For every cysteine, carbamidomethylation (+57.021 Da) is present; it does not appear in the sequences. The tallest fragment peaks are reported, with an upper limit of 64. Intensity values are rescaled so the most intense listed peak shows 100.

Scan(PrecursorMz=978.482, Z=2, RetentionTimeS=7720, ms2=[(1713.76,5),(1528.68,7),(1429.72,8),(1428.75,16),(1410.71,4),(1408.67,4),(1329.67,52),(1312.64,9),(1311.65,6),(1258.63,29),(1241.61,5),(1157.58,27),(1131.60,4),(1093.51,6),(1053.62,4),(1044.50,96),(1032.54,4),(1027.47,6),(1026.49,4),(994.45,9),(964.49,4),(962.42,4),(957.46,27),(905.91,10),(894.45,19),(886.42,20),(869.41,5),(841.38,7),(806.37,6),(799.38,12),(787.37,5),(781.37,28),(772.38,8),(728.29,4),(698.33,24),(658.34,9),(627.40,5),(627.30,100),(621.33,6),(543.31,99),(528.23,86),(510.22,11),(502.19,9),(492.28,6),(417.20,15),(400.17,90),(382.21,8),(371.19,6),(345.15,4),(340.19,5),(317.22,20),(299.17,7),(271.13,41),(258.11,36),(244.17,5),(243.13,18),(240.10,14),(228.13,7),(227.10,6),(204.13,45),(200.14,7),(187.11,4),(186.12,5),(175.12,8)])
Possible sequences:
- (+27.99)-EIEQVATISANNDPEIGK [90%]
Formula: C82H134N22O33 | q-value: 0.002 | Protein: Chaperonin GroEL (groEL, O67943) | Location: 143-160 | Order taken from the database: E1-I2, P14-E15, G17-K18
Fragment matches: 186.12 -> y2-H2O, 187.11 -> y2-NH3, 200.14 -> int QV-CO, 204.13 -> y2, 227.10 -> int PE, 228.13 -> int QV, 240.10 -> int EQ-H2O, 243.13 -> a2, 258.11 -> int EQ, 271.13 -> b2, 299.17 -> int QVA, 317.22 -> y3, 340.19 -> int PEI, 371.19 -> int IEQ, 400.17 -> b3, 510.22 -> b4-H2O, 528.23 -> b4, 543.31 -> y5, 627.30 -> b5, 658.34 -> y6, 698.33 -> b6, 772.38 -> y7, 781.37 -> b7-H2O, 799.38 -> b7, 886.42 -> y8, 894.45 -> b8-H2O, 957.46 -> y9, 1026.49 -> y10-H2O, 1027.47 -> y10-NH3, 1044.50 -> y10, 1157.58 -> y11, 1241.61 -> y12-NH3, 1258.63 -> y12, 1311.65 -> y13-H2O, 1312.64 -> y13-NH3, 1329.67 -> y13, 1410.71 -> y14-H2O

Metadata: The sample was obtained from Aquifex aeolicus. Sample details: strain: VF5; material: cells; medium: SME mineral medium with thiosulfate under H2/CO2; time: late exponential phase; extract: total protein extract (5% SDS), S-Trap digestion. The proteins underwent trypsin digestion. Tandem mass spectra were obtained on Q Exactive by means of HCD fragmentation.